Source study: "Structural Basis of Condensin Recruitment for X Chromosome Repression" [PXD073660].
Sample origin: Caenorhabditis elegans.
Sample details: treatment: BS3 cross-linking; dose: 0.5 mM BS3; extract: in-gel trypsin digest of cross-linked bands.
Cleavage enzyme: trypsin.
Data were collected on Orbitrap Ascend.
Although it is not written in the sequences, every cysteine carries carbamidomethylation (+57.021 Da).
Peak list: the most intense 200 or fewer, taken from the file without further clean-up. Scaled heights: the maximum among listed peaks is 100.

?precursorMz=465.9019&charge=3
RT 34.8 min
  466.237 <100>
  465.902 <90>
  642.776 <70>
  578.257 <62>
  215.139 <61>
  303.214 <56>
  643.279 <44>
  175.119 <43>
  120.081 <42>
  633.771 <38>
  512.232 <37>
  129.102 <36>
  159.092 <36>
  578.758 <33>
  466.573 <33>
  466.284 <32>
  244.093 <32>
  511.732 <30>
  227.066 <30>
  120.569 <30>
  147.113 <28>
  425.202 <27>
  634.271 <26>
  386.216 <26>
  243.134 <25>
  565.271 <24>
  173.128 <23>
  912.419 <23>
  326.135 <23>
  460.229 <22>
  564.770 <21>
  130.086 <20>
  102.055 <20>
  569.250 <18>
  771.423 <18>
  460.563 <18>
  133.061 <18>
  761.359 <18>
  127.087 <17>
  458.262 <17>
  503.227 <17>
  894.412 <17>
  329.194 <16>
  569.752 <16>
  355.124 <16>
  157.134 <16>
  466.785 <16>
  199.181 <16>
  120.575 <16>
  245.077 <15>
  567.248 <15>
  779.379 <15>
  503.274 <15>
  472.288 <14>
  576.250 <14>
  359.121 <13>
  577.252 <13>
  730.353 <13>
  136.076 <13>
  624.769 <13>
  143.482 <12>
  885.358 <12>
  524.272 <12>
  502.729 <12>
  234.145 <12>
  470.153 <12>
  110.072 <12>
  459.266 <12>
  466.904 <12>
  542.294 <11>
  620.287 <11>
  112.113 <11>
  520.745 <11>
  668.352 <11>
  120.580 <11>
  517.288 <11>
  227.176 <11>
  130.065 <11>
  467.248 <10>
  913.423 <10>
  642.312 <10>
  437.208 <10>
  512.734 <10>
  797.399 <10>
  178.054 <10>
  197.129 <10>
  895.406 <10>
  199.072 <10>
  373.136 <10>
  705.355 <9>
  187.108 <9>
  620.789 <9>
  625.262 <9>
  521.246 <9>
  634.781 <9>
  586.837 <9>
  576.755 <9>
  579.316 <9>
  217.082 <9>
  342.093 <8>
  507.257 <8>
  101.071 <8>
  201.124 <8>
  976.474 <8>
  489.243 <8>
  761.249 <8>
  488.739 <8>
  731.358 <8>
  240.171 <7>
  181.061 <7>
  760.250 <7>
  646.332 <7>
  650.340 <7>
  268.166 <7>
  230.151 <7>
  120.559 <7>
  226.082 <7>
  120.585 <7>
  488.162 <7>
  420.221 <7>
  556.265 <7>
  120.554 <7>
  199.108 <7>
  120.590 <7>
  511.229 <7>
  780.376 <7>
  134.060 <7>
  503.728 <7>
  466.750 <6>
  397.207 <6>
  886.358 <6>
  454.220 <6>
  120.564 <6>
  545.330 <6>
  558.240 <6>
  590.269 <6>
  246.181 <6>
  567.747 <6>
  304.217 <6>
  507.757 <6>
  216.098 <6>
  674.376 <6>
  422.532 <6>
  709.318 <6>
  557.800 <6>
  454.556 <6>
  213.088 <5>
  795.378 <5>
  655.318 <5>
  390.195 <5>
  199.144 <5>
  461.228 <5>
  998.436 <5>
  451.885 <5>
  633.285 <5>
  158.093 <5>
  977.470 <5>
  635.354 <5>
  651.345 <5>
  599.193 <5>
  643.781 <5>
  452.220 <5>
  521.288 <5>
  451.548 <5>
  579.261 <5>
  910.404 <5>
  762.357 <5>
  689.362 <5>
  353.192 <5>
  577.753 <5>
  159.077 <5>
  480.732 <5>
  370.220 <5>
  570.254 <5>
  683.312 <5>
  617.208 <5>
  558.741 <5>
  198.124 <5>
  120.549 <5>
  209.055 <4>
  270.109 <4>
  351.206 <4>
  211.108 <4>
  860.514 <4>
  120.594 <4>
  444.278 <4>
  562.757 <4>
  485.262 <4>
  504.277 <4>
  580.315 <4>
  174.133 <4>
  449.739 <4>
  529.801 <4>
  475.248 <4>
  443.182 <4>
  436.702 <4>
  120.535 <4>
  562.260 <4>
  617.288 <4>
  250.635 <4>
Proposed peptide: (+26.02)-LQDNWRHWSK
Confidence: 40%
Matched peaks: 101.071: immonium Q, 110.072: immonium H, 112.113: a1, 129.102: y1-H2O, 130.086: y1-NH3, 147.113: y1, 159.092: immonium W, 234.145: y2, 240.171: a2, 268.166: b2, 420.221: y3, 460.229: precursor-NH3 3+, 460.563: precursor-NH3 3+ 13C, 465.902: precursor 3+, 466.237: precursor 3+ 13C, 466.573: precursor 3+ 13C2, 466.904: precursor 3+ 13C3, 488.739: b7 2+, 489.243: b7 2+ 13C, 507.257: y7 2+, 507.757: y7 2+ 13C, 564.770: y8 2+, 565.271: y8 2+ 13C, 620.287: y9-NH3 2+, 620.789: y9-NH3 2+ 13C, 655.318: a5, 683.312: b5, 976.474: b7, 977.470: b7 13C